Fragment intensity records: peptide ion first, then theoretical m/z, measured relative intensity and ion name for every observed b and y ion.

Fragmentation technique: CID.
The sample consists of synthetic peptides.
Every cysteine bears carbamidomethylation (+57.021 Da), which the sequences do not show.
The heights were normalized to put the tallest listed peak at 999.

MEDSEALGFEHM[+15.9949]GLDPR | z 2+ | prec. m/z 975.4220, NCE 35
272.1717 86 y2
376.1173 12 b3
387.1987 14 y3
463.1493 14 b4
500.2827 10 y4
557.3042 39 y5
559.2584 7 y9²⁺
592.1919 12 b5
644.3112 20 y11²⁺
663.2290 22 b6
679.8297 20 y12²⁺
697.2736 13 b12²⁺
704.3396 60 y6
725.7843 9 b13²⁺
744.3510 22 y13²⁺
776.3131 36 b7
782.3264 6 b14²⁺
787.8670 41 y14²⁺
833.3345 23 b8
839.8398 24 b15²⁺
841.3985 74 y7
845.3805 65 y15²⁺
888.3662 21 b16²⁺
909.9018 28 y16²⁺
980.4030 3 b9
1109.4456 30 b10
1117.5095 32 y9
1174.5310 113 y10
1246.5045 52 b11
1287.6150 39 y11
1358.6521 19 y12
1393.5399 32 b12
1450.5614 14 b13
1487.6947 5 y13
1563.6454 30 b14
1574.7268 6 y14
1678.6724 999 b15
1775.7251 7 b16

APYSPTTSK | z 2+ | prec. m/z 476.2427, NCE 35
147.1128 5 y1
169.0972 86 b2
234.1448 15 y2
267.1501 29 y5²⁺
332.1605 70 b3
335.1925 14 y3
392.1978 110 y7²⁺
419.1925 74 b4
436.2402 9 y4
440.7242 999 y8²⁺
516.2453 7 b5
533.2930 275 y5
617.2930 8 b6
620.3250 274 y6
718.3406 9 b7
783.3883 468 y7
805.3727 18 b8
880.4411 21 y8

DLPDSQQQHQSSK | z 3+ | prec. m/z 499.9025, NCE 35
147.1128 1 y1
229.1183 144 b2
234.1448 1 y2
293.6508 1 y5²⁺
321.1768 1 y3
326.1711 2 b3
357.6801 1 y6²⁺
421.7094 4 y7²⁺
441.1980 1 b4
449.2354 1 y4
485.7387 7 y8²⁺
525.2360 1 b9²⁺
528.2300 1 b5
529.2547 24 y9²⁺
586.2944 1 y5
586.7682 46 y10²⁺
589.2653 1 b10²⁺
635.2946 999 y11²⁺
656.2886 1 b6
714.3529 1 y6
784.3472 1 b7
912.4058 1 b8

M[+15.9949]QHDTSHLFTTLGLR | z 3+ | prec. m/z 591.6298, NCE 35
173.1159 3 y3²⁺
175.1190 48 y1
207.0837 8 b3²⁺
276.1013 94 b2
280.1818 12 y5²⁺
288.2030 26 y2
315.1210 21 b5²⁺
345.2245 146 y3
404.2398 116 y7²⁺
413.1602 321 b3
427.1665 716 b7²⁺
458.3085 130 y4
460.7818 89 y8²⁺
483.7085 999 b8²⁺
528.1871 128 b4
529.3113 153 y9²⁺
557.2427 461 b9²⁺
559.3562 392 y5
572.8273 226 y10²⁺
607.7666 100 b10²⁺
623.3511 182 y11²⁺
629.2348 36 b5
660.4039 589 y6
680.8646 113 y12²⁺
714.8325 45 b12²⁺
716.2668 91 b6
743.3432 144 b13²⁺
749.3940 783 y13²⁺
799.8852 143 b14²⁺
807.4723 961 y7
813.4233 71 y14²⁺
853.3257 195 b7
920.5564 258 y8
966.4098 39 b8
1057.6152 5 y9
1245.6949 7 y11
1360.7219 3 y12
1497.7809 6 y13

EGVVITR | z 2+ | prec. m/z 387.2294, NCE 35
175.1190 348 y1
187.0713 39 b2
244.6632 26 y4²⁺
276.1666 999 y2
286.1397 86 b3
294.1974 22 y5²⁺
488.3191 243 y4
498.2922 12 b5
587.3875 21 y5
599.3399 12 b6
644.4090 9 y6

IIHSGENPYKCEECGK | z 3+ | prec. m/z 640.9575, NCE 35
204.1343 5 y2
226.1368 15 b4²⁺
227.1754 41 b2
247.1074 3 y4²⁺
311.6287 12 y5²⁺
364.1649 170 y3
364.2343 170 b3
376.1903 3 b7²⁺
391.6440 20 y6²⁺
424.7167 16 b8²⁺
451.2664 45 b4
455.6915 38 y7²⁺
493.2075 38 y4
506.2484 23 b9²⁺
508.2878 50 b5
537.2231 15 y8²⁺
570.2958 30 b10²⁺
585.7495 92 y9²⁺
622.2501 42 y5
642.7710 1 y10²⁺
650.3112 5 b11²⁺
707.2923 20 y11²⁺
714.8325 25 b12²⁺
735.8030 253 y12²⁺
751.3734 71 b7
779.3190 826 y13²⁺
779.3538 826 b13²⁺
782.2808 123 y6
847.8485 999 y14²⁺
848.4261 999 b8
859.3691 27 b14²⁺
887.8798 27 b15²⁺
904.3906 43 y15²⁺
910.3757 68 y7
1011.4894 38 b9
1073.4391 12 y8
1139.5844 7 b10
1170.4918 10 y9
1284.5348 4 y10
1428.6576 1 b12
1470.5988 2 y12

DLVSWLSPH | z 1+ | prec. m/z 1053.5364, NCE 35
328.1867 45 b3
340.1616 280 y3
415.2187 114 b4
453.2456 227 y4
601.2980 147 b5
639.3250 401 y5
714.3821 459 b6
726.3569 793 y6
801.4141 999 b7
825.4254 243 y7
898.4669 231 b8
938.5094 803 y8

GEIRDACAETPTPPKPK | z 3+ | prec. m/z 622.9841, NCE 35
187.0713 20 b2
235.1603 28 y4²⁺
244.1656 169 y2
283.6867 98 y5²⁺
286.1454 31 b5²⁺
300.1554 23 b3
334.2105 28 y6²⁺
372.2605 34 y3
382.7369 396 y7²⁺
433.2607 245 y8²⁺
437.1978 99 b8²⁺
456.2565 79 b4
469.3133 114 y4
497.7820 49 y9²⁺
501.7191 184 b9²⁺
533.3006 95 y10²⁺
552.2429 520 b10²⁺
566.3661 742 y5
571.2834 166 b5
600.7693 402 b11²⁺
642.3206 205 b6
648.8345 50 y12²⁺
651.2932 74 b12²⁺
667.4138 212 y6
699.8195 102 b13²⁺
706.3480 41 y13²⁺
748.3459 53 b14²⁺
764.4665 999 y7
784.3985 75 y14²⁺
802.3512 194 b7
812.3934 139 b15²⁺
840.9406 81 y15²⁺
860.9198 103 b16²⁺
865.5142 189 y8
873.3883 185 b8
905.4618 6 y16²⁺
994.5568 49 y9
1002.4309 239 b9
1065.5939 17 y10
1103.4786 439 b10
1225.6245 3 y11
1301.5791 65 b12

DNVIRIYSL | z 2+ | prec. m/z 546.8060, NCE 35
219.1339 514 y2
230.0771 326 b2
329.1456 322 b3
356.2110 6 b6²⁺
382.1973 175 y3
382.7369 33 y6²⁺
432.2711 19 y7²⁺
437.7427 66 b7²⁺
442.2296 159 b4
481.2587 517 b8²⁺
495.2813 108 y4
598.3307 147 b5
651.3824 412 y5
711.4148 297 b6
764.4665 690 y6
863.5349 162 y7
874.4781 999 b7
961.5101 246 b8

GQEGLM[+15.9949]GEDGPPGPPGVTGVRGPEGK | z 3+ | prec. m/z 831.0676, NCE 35
244.1292 2 y5²⁺
315.1299 32 b3
322.1797 22 y6²⁺
333.1768 7 y3
371.7140 20 y7²⁺
372.1514 8 b4
400.2247 61 y8²⁺
430.2296 29 y4
450.7485 168 y9²⁺
485.2354 53 b5
487.2511 52 y5
500.2827 24 y10²⁺
577.3198 115 y12²⁺
625.8462 243 y13²⁺
632.2708 73 b6
643.3522 88 y6
654.3569 130 y14²⁺
689.2923 28 b7
702.8834 201 y15²⁺
742.4206 91 y7
751.4097 466 y16²⁺
779.9205 999 y17²⁺
818.3349 61 b8
837.4339 59 y18²⁺
900.4897 74 y9
901.9552 79 y19²⁺
930.4659 752 y20²⁺
933.3618 229 b9
990.3833 72 b10
999.5582 10 y10
1002.9758 72 b21²⁺
1003.9836 627 y21²⁺
1031.4866 29 b22²⁺
1056.5796 45 y11
1060.5256 128 y22²⁺
1080.0129 66 b23²⁺
1087.4360 24 b11
1089.0364 618 y23²⁺
1144.5342 255 b24²⁺
1153.5577 648 y24²⁺
1153.6324 648 y12
1173.0449 26 b25²⁺
1184.4888 23 b12
1217.5870 6 y25²⁺
1241.5103 62 b13
1250.6852 12 y13
1307.7067 9 y14
1338.5631 14 b14
1404.7594 13 y15
1435.6158 9 b15
1492.6373 3 b16
1501.8121 1 y16
1558.8336 26 y17
1591.7057 29 b17
1673.8606 1 y18
1692.7534 18 b18
1848.8433 7 b20

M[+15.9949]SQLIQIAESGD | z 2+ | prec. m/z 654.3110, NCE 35
191.0663 7 y2
235.0747 2 b2
278.0983 161 y3
363.1333 47 b3
407.1409 141 y4
476.2173 150 b4
478.1780 613 y5
589.3014 999 b5
591.2620 543 y6
717.3600 449 b6
719.3206 916 y7
830.4440 770 b7
832.4047 207 y8
901.4811 285 b8
945.4888 67 y9
1030.5238 378 b9
1073.5474 3 y10
1117.5558 33 b10
1160.5793 6 y11
1174.5773 12 b11

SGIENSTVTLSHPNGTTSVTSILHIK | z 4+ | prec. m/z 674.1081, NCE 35
199.1315 5 y3²⁺
237.4902 4 y6³⁺
258.1448 147 b3
260.1969 39 y2
271.1727 5 y7³⁺
312.2156 17 y5²⁺
333.2062 4 y9³⁺
355.7316 33 y6²⁺
366.8888 8 y10³⁺
387.1874 141 b4
397.2558 109 y3
400.5713 7 y11³⁺
406.2554 93 y7²⁺
419.5785 6 y12³⁺
455.7896 27 y8²⁺
489.9437 13 y14³⁺
499.3057 52 y9²⁺
501.2303 62 b5
510.3398 270 y4
549.8295 55 y10²⁺
564.6407 110 y16³⁺
588.2624 92 b6
600.3533 26 y11²⁺
602.3354 137 y17³⁺
613.8042 30 b12²⁺
623.4239 368 y5
628.8641 48 y12²⁺
662.3306 187 b13²⁺
689.3101 36 b7
702.7233 10 y20³⁺
710.4559 420 y6
731.7339 647 y21³⁺
734.4119 255 y14²⁺
747.8628 30 b15²⁺
769.7483 17 y22³⁺
788.3785 76 b8
802.9414 90 y15²⁺
811.5036 440 y7
812.7625 999 y23³⁺
846.4574 102 y16²⁺
848.9105 45 b17²⁺
850.4572 237 y24³⁺
889.4261 60 b9
892.4265 116 b18²⁺
902.9995 73 y17²⁺
910.5720 65 y8
941.9607 35 b19²⁺
953.5233 518 y18²⁺
992.4846 34 b20²⁺
997.6041 47 y9
1003.0575 122 y19²⁺
1036.0005 18 b21²⁺
1053.5813 122 y20²⁺
1089.5422 49 b11
1092.5426 22 b22²⁺
1097.0973 43 y21²⁺
1098.6517 32 y10
1199.6995 2 y11
1217.6140 1 b24²⁺
1218.6401 4 y23²⁺
1226.6012 8 b12
1303.6929 4 y25²⁺
1323.6539 1 b13
1437.6969 1 b14
1494.7183 2 b15

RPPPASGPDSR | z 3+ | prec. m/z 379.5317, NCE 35
175.1190 11 y1
176.1106 47 b3²⁺
189.0926 4 y3²⁺
224.6370 165 b4²⁺
237.6190 573 y4²⁺
254.1611 647 b2
260.1555 197 b5²⁺
262.1510 257 y2
266.1297 374 y5²⁺
303.6715 215 b6²⁺
309.6457 627 y6²⁺
332.1823 710 b7²⁺
345.1643 4 y7²⁺
351.2139 36 b3
377.1779 5 y3
380.7086 7 b8²⁺
438.2221 39 b9²⁺
442.2170 999 y9²⁺
448.2667 2 b4
474.2307 814 y4
490.7434 6 y10²⁺
519.3038 327 b5
531.2521 184 y5
606.3358 148 b6
618.2842 155 y6
663.3573 158 b7
689.3213 9 y7
786.3741 6 y8